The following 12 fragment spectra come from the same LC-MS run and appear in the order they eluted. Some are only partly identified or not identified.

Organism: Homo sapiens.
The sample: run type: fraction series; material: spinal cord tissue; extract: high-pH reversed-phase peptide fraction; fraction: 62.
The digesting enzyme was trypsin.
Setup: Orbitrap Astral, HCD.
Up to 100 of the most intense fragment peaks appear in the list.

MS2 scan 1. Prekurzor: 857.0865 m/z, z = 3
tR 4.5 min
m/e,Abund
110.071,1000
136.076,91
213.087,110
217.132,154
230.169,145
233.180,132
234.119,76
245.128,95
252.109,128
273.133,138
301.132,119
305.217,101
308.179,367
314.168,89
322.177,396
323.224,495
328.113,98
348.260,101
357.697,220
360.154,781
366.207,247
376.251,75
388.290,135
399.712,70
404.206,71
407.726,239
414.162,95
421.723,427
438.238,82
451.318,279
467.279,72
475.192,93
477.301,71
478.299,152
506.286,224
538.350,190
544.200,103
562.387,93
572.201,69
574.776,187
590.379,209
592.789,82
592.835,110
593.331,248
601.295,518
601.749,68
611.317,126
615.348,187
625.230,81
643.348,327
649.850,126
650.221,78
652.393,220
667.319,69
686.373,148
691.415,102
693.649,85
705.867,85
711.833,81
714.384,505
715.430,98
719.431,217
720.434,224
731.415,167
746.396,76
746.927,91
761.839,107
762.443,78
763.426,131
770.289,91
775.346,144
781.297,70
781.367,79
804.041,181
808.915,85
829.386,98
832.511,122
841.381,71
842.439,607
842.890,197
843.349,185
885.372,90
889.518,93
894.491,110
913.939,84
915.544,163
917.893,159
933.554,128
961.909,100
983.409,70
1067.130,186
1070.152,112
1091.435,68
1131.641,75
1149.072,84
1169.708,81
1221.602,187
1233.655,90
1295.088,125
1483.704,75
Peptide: (+304.21)-NSHAQPFDFPDDNQNSK(+304.21), near certain
Cleavages seen: 11 of 16; Protein's organism: Homo sapiens; Peptide ends: one end was not made by the enzyme
Explained peaks: 110.071: immonium H, 360.154: int. PFD, 842.439: b5+, 601.295: b8++, 714.384: b4+, 421.723: b5++, 322.177: b3++, 643.348: b3+, 451.318: y1+, 506.286: b2+, 652.393: y3+, 357.697: b4++, 538.350: y2+, 1221.602: y8+, 615.348: a3+, 478.299: a2+, 763.426: y4-NH3+, 894.491: y5+, 328.113: int. PDD, 829.386: b12-H2O++, 592.789: b8-NH3++, 762.443: y4-H2O+, 1483.704: y10+

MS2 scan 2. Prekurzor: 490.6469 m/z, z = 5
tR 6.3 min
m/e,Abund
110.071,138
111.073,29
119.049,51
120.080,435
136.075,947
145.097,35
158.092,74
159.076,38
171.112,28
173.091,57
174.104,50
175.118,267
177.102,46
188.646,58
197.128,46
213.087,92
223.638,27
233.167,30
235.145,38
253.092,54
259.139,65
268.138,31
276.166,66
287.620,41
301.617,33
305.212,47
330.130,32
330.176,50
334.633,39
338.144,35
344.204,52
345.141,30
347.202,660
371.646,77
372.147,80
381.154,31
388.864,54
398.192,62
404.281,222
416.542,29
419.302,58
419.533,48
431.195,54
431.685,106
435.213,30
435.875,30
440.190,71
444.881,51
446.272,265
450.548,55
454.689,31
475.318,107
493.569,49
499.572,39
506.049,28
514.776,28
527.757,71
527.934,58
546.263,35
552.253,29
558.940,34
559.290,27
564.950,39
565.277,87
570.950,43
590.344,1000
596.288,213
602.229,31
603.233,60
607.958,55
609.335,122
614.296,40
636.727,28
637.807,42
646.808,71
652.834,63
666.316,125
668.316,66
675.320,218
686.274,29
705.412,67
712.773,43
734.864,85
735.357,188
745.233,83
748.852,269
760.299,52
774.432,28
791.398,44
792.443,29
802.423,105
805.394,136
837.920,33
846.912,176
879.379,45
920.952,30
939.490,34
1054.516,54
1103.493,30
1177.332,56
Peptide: (+304.21)-VADPDHDHTGFLTEYVATR picked at isotope +1, near certain
Cleavages seen: 17 of 18; Protein's organism: Homo sapiens
Explained peaks: 590.344: b3+, 136.075: immonium Y, 347.202: y3+, 120.080: immonium F, 748.852: b11++, 175.118: y1+, 446.272: y4+, 404.281: b1+, 675.320: b10++, 596.288: b8++, 846.912: b13-H2O++, 110.071: immonium H, 805.394: b12++, 666.316: b10-H2O++, 609.335: y5+, 475.318: b2+, 802.423: b5+, 213.087: int. DP, 158.092: y1-NH3+, 527.757: b7++, 646.808: b9++, 276.166: y2+, 668.316: b15+++, 259.139: y2-NH3+, 603.233: int. PDHDH 13C, 173.091: int. AT, 450.548: b10+++, 1054.516: b7+, 253.092: int. DH, 174.104: y3++, 330.176: y3-NH3+, 305.212: tag ion, 570.950: b13+++, 637.807: b9-H2O++, 499.572: b11+++, 159.076: int. TG, 145.097: int. AT-CO, 939.490: b6+, 602.229: int. PDHDH, 111.073: immonium H 13C, 171.112: int. VA, 774.432: a5+, 223.638: y4++

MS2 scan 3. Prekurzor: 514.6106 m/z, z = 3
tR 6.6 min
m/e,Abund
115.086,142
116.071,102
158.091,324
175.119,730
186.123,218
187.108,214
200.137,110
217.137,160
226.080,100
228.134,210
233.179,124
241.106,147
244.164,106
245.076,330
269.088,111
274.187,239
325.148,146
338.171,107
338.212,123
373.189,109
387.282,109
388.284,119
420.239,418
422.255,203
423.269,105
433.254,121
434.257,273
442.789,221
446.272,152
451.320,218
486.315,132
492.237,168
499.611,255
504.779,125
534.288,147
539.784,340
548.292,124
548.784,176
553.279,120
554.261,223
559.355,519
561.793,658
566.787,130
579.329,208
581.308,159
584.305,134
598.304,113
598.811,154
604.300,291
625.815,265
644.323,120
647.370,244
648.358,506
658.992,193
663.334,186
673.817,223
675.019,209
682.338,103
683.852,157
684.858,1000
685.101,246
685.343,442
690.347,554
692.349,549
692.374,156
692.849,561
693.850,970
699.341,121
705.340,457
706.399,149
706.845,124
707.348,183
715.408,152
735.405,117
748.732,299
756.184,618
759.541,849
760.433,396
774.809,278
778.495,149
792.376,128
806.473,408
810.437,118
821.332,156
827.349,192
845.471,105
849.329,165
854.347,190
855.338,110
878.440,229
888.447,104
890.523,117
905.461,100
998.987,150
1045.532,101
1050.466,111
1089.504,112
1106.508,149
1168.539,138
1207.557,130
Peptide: (+304.21)-DNLAQDLATVR with a sodium ion in place of a proton (+21.982 Da); the site is not settled, very likely
Protein's organism: Homo sapiens
Explained peaks: 175.119: y1+, 561.793: y10++, 559.355: y5+, 420.239: b1+, 158.091: y1-NH3+, 647.370: b3+, 274.187: y2+, 878.440: y8-NH3+, 446.272: y4+, 534.288: b2+, 504.779: y9++, 553.279: y10-NH3++

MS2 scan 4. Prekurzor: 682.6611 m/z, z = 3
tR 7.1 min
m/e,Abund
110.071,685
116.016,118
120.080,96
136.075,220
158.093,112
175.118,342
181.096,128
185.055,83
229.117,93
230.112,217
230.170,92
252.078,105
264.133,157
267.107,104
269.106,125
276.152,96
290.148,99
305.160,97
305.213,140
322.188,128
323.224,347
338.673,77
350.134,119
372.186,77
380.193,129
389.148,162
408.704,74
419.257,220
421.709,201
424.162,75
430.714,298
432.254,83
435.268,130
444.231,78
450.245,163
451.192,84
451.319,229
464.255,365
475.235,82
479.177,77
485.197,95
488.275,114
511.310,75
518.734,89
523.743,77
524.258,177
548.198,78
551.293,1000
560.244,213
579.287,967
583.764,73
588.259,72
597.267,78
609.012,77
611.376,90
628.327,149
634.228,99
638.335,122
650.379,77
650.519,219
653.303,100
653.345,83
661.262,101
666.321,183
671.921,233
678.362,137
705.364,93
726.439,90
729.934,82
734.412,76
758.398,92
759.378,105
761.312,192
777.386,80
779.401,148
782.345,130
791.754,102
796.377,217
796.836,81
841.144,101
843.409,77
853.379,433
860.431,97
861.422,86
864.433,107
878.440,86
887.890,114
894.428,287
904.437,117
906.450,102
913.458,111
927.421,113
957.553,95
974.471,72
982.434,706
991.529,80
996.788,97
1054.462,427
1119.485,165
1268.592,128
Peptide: (+304.21)-NC(+57.02)PTTIC(+57.02)DLDTQFR picked at isotope +1, near certain
Cleavages seen: 12 of 13; Protein's organism: Homo sapiens
Explained peaks: 551.293: y4+, 579.287: b2+, 1054.462: y8+, 175.118: y1+, 894.428: y7+, 419.257: b1+, 666.321: y5+, 450.245: y3+, 389.148: int. IC(+57.02)D, 779.401: y6+, 305.213: tag ion, 1268.592: y10+, 322.188: y2+, 158.093: y1-NH3+, 759.378: b4-H2O+, 305.160: y2-NH3+, 860.431: b5-H2O+, 276.152: y4++, 120.080: immonium F, 518.734: y8-H2O++, 878.440: b5+, 777.386: b4+, 991.529: b6+

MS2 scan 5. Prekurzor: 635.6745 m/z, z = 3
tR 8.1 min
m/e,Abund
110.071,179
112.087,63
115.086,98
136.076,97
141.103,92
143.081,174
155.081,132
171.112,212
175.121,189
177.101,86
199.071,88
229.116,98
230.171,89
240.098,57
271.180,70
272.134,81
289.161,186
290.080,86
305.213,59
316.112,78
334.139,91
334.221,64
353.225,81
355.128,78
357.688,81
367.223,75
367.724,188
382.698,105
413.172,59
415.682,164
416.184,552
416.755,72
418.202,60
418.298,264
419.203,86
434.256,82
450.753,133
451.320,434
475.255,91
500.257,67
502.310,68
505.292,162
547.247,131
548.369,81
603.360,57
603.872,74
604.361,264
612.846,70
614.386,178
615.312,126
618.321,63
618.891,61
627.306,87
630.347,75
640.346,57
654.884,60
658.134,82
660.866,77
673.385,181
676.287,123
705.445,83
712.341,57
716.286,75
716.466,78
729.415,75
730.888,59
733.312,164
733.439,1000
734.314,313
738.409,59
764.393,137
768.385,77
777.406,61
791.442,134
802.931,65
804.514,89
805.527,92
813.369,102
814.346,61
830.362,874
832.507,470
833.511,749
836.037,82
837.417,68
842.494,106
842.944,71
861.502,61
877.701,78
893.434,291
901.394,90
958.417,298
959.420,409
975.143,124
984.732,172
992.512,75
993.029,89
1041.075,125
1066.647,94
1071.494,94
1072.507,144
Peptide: (+304.21)-LTDVVIGAPGEEENR picked at isotope +2, near certain
Cleavages seen: 12 of 14; Protein's organism: Homo sapiens
Explained peaks: 733.439: b4+, 830.362: y7+, 833.511: b5+ 13C, 416.184: y7++ 13C, 832.507: b5+, 959.420: y9+ 13C, 734.314: y6+ 13C, 958.417: y9+, 418.298: b1+, 175.121: y1+, 289.161: y2+, 415.682: y7++, 733.312: y6+, 547.247: y4+, 676.287: y5+, 1071.494: y10+, 901.394: y8+, 804.514: a5+, 705.445: a4+, 272.134: y2-NH3+, 316.112: int. GEE, 716.286: y6-NH3+, 112.087: immonium R-NH3, 418.202: y3+, 305.213: tag ion

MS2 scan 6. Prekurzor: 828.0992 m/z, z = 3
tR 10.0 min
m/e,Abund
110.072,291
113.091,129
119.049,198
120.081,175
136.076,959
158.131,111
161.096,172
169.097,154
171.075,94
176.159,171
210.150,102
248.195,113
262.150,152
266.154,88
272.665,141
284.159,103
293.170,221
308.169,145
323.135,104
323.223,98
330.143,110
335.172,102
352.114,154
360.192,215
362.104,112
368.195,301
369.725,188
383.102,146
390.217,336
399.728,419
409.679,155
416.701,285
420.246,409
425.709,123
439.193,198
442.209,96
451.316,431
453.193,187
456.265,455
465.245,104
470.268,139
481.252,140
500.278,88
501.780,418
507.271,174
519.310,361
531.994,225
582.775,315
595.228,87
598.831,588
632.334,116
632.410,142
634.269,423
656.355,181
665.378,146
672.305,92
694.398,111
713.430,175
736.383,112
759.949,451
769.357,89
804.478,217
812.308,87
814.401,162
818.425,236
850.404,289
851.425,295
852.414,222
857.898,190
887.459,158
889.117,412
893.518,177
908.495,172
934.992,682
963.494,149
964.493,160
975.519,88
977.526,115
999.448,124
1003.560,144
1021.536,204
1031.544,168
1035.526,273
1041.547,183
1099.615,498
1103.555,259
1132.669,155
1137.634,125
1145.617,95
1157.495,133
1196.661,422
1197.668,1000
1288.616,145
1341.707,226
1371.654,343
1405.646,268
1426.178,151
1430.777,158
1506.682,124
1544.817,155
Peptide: (+304.21)-DVESDLASYPPPAVSSSLVSR picked at isotope +2, very likely
Cleavages seen: 8 of 20; Protein's organism: Homo sapiens
Explained peaks: 1197.668: y12+ 13C, 136.076: immonium Y, 598.831: y12++, 1099.615: y11+, 1196.661: y12+, 501.780: y10++, 420.246: b1+, 519.310: b2+, 850.404: b5+, 1103.555: b8-H2O+, 1341.707: y13-H2O+, 964.493: b6+ 13C, 262.150: y2+, 963.494: b6+

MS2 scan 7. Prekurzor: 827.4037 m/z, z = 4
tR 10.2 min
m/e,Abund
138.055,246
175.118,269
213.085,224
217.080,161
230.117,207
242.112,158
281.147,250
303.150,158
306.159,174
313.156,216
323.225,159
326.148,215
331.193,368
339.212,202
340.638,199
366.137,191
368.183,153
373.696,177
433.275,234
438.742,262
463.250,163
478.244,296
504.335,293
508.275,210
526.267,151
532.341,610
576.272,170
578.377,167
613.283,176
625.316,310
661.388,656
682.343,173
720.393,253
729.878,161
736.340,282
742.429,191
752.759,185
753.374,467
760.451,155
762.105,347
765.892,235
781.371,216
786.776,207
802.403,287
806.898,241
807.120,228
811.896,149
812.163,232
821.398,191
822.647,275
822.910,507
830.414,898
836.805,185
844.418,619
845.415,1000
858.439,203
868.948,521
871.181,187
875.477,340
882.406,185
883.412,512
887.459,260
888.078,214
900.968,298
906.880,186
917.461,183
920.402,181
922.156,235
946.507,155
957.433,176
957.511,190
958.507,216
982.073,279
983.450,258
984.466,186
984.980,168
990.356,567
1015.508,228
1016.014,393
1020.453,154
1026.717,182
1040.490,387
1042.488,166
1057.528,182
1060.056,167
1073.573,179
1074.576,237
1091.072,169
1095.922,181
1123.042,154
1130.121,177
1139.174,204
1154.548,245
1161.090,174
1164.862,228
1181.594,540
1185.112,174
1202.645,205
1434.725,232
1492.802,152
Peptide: (+304.21)-QVEVDAQQC(+57.02)M(+15.99)LEILDTAGTEQFTAMR picked at isotope +2, near certain
Cleavages seen: 16 of 25
Explained peaks: 661.388: b3+, 532.341: b2+, 883.412: y7+ 13C, 753.374: y6+, 1040.490: y9+, 875.477: b5+, 625.316: y5+, 478.244: y4+, 736.340: y6-NH3+, 822.647: parent-NH3++++, 175.118: y1+, 983.450: y8+, 1074.576: b7+, 433.275: b1+, 313.156: y5++, 1202.645: b8+, 858.439: b5-NH3+, 742.429: b4-H2O+, 882.406: y7+, 1057.528: b7-NH3+, 306.159: y2+, 946.507: b6+, 760.451: b4+, 368.183: y6-H2O++

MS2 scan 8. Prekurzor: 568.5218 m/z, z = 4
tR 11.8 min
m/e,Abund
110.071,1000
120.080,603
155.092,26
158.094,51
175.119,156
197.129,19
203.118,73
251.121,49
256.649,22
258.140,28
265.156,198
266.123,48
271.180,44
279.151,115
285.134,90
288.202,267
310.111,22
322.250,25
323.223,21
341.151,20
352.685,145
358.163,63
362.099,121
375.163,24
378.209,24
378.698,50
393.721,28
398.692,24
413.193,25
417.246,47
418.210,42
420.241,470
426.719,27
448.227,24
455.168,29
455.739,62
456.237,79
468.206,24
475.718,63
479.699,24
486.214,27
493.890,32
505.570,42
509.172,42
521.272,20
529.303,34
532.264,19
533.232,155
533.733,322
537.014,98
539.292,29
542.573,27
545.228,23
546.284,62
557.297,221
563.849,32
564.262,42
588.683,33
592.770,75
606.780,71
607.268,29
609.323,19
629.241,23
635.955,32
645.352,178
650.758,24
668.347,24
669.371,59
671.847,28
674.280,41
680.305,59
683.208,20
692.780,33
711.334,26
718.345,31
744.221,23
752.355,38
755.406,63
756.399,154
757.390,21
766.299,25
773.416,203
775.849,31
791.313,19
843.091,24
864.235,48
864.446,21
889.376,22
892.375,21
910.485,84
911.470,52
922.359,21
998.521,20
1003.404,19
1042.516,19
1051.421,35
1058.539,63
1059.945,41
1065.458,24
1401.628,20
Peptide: (+304.21)-DHFMDDFFHQVEEIR picked at isotope +2, near certain
Cleavages seen: 14 of 14; Protein's organism: Homo sapiens
Explained peaks: 110.071: immonium H, 120.080: immonium F, 420.241: b1+, 533.733: b6++ 13C, 288.202: y2+, 557.297: b2+, 773.416: y6+, 645.352: y5+, 175.119: y1+, 533.232: b6++, 756.399: y6-NH3+, 352.685: b3++, 362.099: int. MDD, 279.151: b2++, 285.134: int. HF, 910.485: y7+, 456.237: y7++ 13C, 606.780: b7++, 755.406: y6-H2O+, 358.163: int. VEE, 475.718: b5++, 455.739: y7++, 546.284: y4+, 680.305: b8++, 158.094: y1-NH3+, 378.698: y6-NH3++, 266.123: int. HQ, 417.246: y3+, 271.180: y2-NH3+, 418.210: b4++, 509.172: int. FMDD, 529.303: a2+, 539.292: b2-H2O+, 486.214: int. QVEE, 413.193: int. FHQ, 378.209: y6-H2O++, 1065.458: b6+

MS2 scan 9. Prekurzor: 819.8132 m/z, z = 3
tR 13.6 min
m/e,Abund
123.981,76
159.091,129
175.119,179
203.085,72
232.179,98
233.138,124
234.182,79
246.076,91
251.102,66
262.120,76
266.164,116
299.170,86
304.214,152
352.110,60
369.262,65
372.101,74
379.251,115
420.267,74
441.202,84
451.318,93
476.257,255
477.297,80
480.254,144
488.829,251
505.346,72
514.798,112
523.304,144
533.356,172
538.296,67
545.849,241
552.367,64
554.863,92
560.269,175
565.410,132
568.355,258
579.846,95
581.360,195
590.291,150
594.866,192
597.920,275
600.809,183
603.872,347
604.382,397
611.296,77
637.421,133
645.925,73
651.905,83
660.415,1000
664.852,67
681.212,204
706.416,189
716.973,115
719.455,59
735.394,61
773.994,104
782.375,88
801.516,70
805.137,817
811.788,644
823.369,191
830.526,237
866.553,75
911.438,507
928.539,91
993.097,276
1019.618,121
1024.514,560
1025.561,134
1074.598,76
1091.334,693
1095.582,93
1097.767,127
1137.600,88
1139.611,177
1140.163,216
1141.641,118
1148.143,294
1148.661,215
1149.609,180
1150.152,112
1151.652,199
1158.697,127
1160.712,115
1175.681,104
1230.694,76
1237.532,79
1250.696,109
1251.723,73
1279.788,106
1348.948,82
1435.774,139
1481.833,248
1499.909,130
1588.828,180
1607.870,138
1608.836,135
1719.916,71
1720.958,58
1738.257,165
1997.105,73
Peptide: (+304.21)-K(+304.21)LGNNALLLNSVMSAFR picked at isotope +1, near certain
Cleavages seen: 11 of 16; Protein's organism: Homo sapiens
Explained peaks: 660.415: b7++, 1024.514: y9+, 911.438: y8+, 603.872: b6++, 568.355: b5++, 830.526: b10++, 594.866: b6-H2O++, 1588.828: y15-H2O+, 175.119: y1+, 480.254: y4+, 1435.774: y13+, 1141.641: b16++, 716.973: b8++, 1250.696: y11+, 1137.600: y10+, 299.170: int. NAL, 651.905: b7-NH3++, 611.296: y5+, 1719.916: y16+, 369.262: b1++

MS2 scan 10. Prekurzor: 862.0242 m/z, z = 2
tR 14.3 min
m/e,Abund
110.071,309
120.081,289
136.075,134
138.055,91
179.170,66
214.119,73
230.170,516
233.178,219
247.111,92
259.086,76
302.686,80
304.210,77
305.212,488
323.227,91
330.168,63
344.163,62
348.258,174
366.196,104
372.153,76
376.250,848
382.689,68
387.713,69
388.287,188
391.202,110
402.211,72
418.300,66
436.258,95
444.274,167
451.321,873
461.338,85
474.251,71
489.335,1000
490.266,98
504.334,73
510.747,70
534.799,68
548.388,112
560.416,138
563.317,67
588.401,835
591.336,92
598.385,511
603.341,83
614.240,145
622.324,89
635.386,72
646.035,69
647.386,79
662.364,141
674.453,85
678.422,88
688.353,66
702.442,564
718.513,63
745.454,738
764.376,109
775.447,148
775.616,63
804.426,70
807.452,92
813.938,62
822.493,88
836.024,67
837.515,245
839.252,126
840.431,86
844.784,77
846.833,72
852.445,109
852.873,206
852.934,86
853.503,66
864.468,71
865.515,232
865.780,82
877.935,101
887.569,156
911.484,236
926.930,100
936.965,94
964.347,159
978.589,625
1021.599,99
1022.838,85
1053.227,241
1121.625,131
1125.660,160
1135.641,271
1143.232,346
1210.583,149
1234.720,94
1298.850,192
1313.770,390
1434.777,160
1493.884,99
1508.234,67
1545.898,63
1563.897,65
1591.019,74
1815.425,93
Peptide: (+304.21)-ALVNYIFFK(+304.21), near certain
Cleavages seen: 8 of 8; Protein's organism: Homo sapiens; Peptide ends: one end was not made by the enzyme
Explained peaks: 489.335: b2+, 451.321: y1+, 376.250: b1+, 588.401: b3+, 745.454: y3+, 978.589: b6+, 702.442: b4+, 598.385: y2+, 305.212: tag ion, 120.081: immonium F, 1135.641: y6+, 837.515: a5+, 865.515: b5+, 348.258: a1+, 1125.660: b7+, 136.075: immonium Y, 1021.599: y5+, 490.266: int. LVNY, 1234.720: y7+, 674.453: a4+, 461.338: a2+, 214.119: int. VN, 853.503: parent-NH3++

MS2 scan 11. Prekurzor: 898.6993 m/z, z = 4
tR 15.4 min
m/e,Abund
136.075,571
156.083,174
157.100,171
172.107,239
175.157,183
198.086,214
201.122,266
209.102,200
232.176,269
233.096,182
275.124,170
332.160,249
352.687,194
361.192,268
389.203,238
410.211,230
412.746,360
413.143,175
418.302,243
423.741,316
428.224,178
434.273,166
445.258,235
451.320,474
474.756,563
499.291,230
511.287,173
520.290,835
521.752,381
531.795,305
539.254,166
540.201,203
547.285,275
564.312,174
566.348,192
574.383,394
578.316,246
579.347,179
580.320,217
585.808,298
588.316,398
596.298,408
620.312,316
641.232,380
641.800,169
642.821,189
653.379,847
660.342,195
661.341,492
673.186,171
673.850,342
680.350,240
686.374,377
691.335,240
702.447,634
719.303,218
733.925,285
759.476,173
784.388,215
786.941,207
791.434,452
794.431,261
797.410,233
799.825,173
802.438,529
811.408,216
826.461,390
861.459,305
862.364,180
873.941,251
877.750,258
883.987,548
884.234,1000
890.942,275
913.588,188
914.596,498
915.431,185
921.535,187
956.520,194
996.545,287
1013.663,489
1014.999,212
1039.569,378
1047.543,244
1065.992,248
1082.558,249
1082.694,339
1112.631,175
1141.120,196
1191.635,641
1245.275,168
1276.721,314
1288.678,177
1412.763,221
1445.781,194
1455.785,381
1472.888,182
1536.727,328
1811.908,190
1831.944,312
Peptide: (+304.21)-QSGGSVGALEELENAFSLAEESC(+57.02)PGISDK(+304.21) picked at isotope +2, toss-up
Explained peaks: 653.379: y3+, 802.438: b6-H2O+, 451.320: y1+, 1014.999: y16++, 566.348: y2+

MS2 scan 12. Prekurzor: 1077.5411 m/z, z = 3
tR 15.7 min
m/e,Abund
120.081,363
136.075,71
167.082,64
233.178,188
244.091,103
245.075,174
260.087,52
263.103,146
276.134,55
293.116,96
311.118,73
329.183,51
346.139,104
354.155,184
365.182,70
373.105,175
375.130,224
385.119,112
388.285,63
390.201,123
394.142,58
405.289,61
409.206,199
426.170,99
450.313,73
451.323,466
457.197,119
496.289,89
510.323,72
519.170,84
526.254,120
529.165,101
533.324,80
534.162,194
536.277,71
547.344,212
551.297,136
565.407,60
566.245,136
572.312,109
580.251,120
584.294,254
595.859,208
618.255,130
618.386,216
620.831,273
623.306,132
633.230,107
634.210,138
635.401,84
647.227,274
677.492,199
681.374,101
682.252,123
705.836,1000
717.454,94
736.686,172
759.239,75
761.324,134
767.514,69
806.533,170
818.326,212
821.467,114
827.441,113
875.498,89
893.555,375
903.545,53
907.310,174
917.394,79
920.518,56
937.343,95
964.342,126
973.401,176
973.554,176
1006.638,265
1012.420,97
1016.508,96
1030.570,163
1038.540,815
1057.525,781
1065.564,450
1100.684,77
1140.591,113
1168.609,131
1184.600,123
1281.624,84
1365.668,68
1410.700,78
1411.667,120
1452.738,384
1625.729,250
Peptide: (+304.21)-ELAEQYENEMFDYEQLSELLK(+304.21) picked at isotope +1, very likely
Cleavages seen: 9 of 20; Protein's organism: Homo sapiens
Explained peaks: 1038.540: b6+, 451.323: y1+, 893.555: y5+, 120.081: immonium F, 1006.638: y6+, 618.386: b3+, 547.344: b2+, 677.492: y3+, 806.533: y4+, 426.170: int. FDY, 1281.624: b8+, 136.075: immonium Y, 394.142: int. MFD, 329.183: int. QLS